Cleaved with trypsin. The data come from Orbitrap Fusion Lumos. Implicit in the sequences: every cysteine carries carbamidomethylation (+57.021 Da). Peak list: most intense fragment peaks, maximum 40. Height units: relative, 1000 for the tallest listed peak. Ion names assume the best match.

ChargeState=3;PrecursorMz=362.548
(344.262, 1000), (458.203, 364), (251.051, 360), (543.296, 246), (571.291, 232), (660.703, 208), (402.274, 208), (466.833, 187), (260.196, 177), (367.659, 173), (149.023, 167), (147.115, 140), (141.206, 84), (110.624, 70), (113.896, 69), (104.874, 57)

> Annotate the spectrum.
147.115: y1; 260.196: y2; 402.274: y4; 458.203: b4; 571.291: b5; 543.296: a5

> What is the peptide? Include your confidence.
- ERDGILAALK (prob. 0.99)

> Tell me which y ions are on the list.
y1, y2 and y4.

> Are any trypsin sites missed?
The chain stayed uncut after R2, which makes 1.

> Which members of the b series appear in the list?
b4 and b5.